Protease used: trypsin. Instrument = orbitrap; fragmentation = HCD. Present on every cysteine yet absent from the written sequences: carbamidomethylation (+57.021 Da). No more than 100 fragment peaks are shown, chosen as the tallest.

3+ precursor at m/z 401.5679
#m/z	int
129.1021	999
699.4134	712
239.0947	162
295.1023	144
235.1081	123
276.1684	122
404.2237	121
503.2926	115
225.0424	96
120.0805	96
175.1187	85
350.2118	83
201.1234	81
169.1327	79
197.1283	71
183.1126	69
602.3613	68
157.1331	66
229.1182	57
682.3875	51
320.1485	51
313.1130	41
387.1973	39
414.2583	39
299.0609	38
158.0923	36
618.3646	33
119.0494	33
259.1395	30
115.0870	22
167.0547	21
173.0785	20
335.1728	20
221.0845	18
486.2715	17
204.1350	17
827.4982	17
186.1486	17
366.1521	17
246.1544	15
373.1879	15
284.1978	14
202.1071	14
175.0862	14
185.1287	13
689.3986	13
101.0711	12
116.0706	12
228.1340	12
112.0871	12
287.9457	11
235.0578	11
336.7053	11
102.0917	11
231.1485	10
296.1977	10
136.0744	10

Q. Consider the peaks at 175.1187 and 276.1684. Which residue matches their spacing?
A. Between the peaks lies a gap of 101.0497, matching threonine (T), for which the residue mass is 101.0477.

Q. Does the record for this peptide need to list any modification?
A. No.

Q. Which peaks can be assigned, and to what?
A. y1 at 175.1187; y2 at 276.1684; y3 at 404.2237; y4 at 503.2926; y5 at 602.3613; y6 at 699.4134; y6++ at 350.2118; y7++ at 414.2583; b2 at 229.1182; y1-NH3 at 158.0923; y2-NH3 at 259.1395; y3-NH3 at 387.1973; b4-H2O at 486.2715; b6-H2O at 682.3875; a2 at 201.1234; internal-PV-CO at 169.1327; internal-PV at 197.1283; internal-VQ at 228.1340; internal-PVV at 296.1977; immonium Q at 101.0711; immonium R-NH3 at 112.0871; immonium F at 120.0805

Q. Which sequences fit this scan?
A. LDFKPVVQTR, probability 99%

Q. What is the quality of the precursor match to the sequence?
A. Referenced to the computed m/z of 401.5679, the error is 0.0 ppm.

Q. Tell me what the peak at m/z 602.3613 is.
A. The peak at m/z 602.3613 is assigned to y5, which represents the last 5 residues (VVQTR), charge 1+.

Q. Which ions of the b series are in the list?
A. b2.